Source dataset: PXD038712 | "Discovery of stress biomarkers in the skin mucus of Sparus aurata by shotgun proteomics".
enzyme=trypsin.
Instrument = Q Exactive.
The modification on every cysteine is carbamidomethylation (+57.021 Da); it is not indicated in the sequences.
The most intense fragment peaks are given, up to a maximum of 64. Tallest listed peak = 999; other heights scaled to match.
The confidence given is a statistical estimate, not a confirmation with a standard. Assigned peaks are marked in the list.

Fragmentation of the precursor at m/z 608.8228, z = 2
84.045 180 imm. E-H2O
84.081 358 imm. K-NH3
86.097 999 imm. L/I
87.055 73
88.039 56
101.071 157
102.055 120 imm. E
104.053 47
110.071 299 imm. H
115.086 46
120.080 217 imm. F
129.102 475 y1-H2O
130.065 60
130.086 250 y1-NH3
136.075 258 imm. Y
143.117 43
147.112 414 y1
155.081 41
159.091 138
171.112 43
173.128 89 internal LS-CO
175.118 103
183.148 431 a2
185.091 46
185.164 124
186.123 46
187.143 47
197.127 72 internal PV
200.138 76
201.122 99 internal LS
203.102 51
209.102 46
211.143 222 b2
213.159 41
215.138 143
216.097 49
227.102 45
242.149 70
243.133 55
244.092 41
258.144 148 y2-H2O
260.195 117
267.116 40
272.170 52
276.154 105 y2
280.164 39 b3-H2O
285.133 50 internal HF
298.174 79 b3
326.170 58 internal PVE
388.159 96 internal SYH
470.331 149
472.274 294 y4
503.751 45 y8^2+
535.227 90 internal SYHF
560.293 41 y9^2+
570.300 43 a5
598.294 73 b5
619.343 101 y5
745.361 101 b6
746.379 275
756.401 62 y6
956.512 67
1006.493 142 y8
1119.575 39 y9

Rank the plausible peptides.
PLSYHFPVEK - 0.99

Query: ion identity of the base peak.
The ion imm. L/I gives the peak at m/z 86.097; it corresponds to the immonium ion of leucine or isoleucine.

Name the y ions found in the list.
y1, y2, y4, y5, y6, y8 and y9.

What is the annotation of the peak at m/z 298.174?
The signal at m/z 298.174 corresponds to b3, namely the first 3 residues (PLS), charge 1+.